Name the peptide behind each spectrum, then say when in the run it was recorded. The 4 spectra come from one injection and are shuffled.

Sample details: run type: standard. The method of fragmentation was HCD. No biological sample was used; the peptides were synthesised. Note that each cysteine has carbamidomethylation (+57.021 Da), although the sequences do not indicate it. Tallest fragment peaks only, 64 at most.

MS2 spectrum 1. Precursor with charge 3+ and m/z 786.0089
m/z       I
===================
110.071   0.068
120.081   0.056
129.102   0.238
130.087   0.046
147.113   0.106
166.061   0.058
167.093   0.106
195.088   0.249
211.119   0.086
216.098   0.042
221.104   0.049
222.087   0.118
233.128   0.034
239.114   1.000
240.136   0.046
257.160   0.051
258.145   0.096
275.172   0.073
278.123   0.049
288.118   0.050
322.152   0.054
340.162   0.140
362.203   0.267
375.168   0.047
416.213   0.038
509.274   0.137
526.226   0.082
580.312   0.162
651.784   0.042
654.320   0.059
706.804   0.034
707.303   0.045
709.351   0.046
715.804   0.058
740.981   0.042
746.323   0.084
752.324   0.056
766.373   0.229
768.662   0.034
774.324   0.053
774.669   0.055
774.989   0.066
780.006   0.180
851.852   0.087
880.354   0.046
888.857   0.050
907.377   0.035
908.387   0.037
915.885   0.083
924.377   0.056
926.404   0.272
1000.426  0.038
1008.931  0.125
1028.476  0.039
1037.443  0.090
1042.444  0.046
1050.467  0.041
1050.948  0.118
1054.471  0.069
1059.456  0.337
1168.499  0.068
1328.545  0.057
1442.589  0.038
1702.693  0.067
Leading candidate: THTGEKPYNCNQCGEAFSQK
P(correct): 99%
Explained peaks: 147.11 -> y1, 275.17 -> y2, 362.20 -> y3, 509.27 -> y4, 580.31 -> y5, 709.35 -> y6, 766.37 -> y7, 926.40 -> y8, 1054.47 -> y9, 1168.50 -> y10, 1328.55 -> y11, 1442.59 -> y12, 1702.69 -> y14, 851.85 -> y14²⁺, 1008.93 -> y17²⁺, 1059.46 -> y18²⁺, 752.32 -> y19³⁺, 239.11 -> b2, 340.16 -> b3, 526.23 -> b5, 654.32 -> b6, 1028.48 -> b9, 651.78 -> b11²⁺, 715.80 -> b12²⁺, 888.86 -> b15²⁺, 924.38 -> b16²⁺, 129.10 -> y1-H2O, 130.09 -> y1-NH3, 257.16 -> y2-H2O, 258.15 -> y2-NH3, 908.39 -> y8-H2O, 1037.44 -> y9-NH3, 907.38 -> y15-NH3²⁺, 1000.43 -> y17-NH3²⁺, 1050.95 -> y18-NH3²⁺, 221.10 -> b2-H2O, 322.15 -> b3-H2O, 706.80 -> b12-H2O²⁺, 707.30 -> b12-NH3²⁺, 211.12 -> a2, 780.01 -> p-H2O³⁺, 216.10 -> int(SQ), 288.12 -> int(TGE), 375.17 -> int(PYN), 416.21 -> int(TGEK), 110.07 -> imm H, 120.08 -> imm F
Elution time: 17.7 minutes

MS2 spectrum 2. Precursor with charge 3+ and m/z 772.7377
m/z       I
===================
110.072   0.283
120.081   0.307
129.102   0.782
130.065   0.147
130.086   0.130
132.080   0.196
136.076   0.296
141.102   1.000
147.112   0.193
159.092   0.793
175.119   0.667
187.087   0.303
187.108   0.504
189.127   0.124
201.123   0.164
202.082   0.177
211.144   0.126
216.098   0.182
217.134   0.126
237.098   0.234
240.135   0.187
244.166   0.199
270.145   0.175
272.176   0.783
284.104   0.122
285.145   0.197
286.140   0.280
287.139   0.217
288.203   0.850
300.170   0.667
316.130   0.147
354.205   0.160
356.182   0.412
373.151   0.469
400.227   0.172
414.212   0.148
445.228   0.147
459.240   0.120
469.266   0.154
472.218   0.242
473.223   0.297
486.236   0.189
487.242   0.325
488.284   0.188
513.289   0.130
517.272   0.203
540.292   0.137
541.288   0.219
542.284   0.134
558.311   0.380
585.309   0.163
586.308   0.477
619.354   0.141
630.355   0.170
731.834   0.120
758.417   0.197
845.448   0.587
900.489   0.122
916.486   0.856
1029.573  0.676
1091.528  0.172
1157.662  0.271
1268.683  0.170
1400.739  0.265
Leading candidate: LWNSQSSIDQKLASQINDLR
P(correct): 99%
Explained peaks: 175.12 -> y1, 288.20 -> y2, 517.27 -> y4, 630.36 -> y5, 758.42 -> y6, 845.45 -> y7, 916.49 -> y8, 1029.57 -> y9, 1157.66 -> y10, 300.17 -> b2, 414.21 -> b3, 1268.68 -> y11-NH3, 272.18 -> a2, 159.09 -> imm W
Elution time: 43.3 minutes

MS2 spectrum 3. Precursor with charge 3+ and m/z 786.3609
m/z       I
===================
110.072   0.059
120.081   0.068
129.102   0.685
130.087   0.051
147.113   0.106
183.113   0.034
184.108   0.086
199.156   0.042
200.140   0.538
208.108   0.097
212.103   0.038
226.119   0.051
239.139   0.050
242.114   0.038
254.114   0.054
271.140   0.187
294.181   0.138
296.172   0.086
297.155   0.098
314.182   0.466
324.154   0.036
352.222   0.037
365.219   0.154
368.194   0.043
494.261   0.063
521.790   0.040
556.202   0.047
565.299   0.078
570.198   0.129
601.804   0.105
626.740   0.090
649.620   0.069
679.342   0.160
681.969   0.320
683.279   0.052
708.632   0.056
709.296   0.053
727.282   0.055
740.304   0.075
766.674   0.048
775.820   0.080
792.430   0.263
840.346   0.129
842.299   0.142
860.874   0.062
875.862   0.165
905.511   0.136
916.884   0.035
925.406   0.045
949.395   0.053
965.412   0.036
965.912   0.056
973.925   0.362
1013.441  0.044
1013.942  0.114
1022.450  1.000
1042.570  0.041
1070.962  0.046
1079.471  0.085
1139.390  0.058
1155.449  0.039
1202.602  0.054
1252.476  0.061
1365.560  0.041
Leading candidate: AKNPPENCEDCHILNAEAFK
P(correct): 99%
Explained peaks: 147.11 -> y1, 294.18 -> y2, 365.22 -> y3, 183.11 -> y3²⁺, 494.26 -> y4, 565.30 -> y5, 679.34 -> y6, 792.43 -> y7, 905.51 -> y8, 1042.57 -> y9, 521.79 -> y9²⁺, 1202.60 -> y10, 601.80 -> y10²⁺, 860.87 -> y14²⁺, 925.41 -> y15²⁺, 973.93 -> y16²⁺, 1022.45 -> y17²⁺, 681.97 -> y17³⁺, 1079.47 -> y18²⁺, 200.14 -> b2, 314.18 -> b3, 129.10 -> y1-H2O, 130.09 -> y1-NH3, 916.88 -> y15-NH3²⁺, 965.41 -> y16-NH3²⁺, 1013.44 -> y17-H2O²⁺, 1013.94 -> y17-NH3²⁺, 1070.96 -> y18-NH3²⁺, 296.17 -> b3-H2O, 297.16 -> b3-NH3, 184.11 -> int(NP-CO), 212.10 -> int(NP), 324.15 -> int(PPE), 110.07 -> imm H, 120.08 -> imm F, 965.91 -> y16-NH3²⁺ 13C
Elution time: 29.7 minutes

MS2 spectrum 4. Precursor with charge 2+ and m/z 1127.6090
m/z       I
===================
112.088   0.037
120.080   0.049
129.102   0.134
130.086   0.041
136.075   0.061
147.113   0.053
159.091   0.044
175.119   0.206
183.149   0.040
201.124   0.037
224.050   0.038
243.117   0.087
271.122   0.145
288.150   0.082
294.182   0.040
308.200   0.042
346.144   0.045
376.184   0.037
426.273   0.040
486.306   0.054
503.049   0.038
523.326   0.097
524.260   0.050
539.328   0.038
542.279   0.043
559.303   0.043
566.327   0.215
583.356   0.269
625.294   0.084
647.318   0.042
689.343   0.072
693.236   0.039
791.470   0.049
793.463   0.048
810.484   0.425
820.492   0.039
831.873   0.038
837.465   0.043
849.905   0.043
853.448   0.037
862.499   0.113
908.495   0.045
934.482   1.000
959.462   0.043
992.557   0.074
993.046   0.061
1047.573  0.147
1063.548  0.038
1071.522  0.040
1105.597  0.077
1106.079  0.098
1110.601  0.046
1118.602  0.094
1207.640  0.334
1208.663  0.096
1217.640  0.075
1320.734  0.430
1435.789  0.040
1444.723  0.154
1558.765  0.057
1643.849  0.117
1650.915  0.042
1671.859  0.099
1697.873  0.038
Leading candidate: MRVTAFLDIPGQDNLPPLTR
P(correct): 99%
Explained peaks: 175.12 -> y1, 486.31 -> y4, 583.36 -> y5, 810.48 -> y7, 1110.60 -> y10, 1207.64 -> y11, 1320.73 -> y12, 288.15 -> b2, 559.30 -> b5, 934.48 -> b8, 1047.57 -> b9, 1444.72 -> b13, 1558.77 -> b14, 1671.86 -> b15, 566.33 -> y5-NH3, 793.46 -> y7-NH3, 908.50 -> y8-NH3, 271.12 -> b2-NH3, 542.28 -> b5-NH3, 689.34 -> b6-NH3, 1643.85 -> a15, 1118.60 -> p-H2O²⁺, 201.12 -> int(VT), 376.18 -> int(FLD), 625.29 -> int(PGQDNL), 112.09 -> imm R-NH3, 120.08 -> imm F
Elution time: 49.9 minutes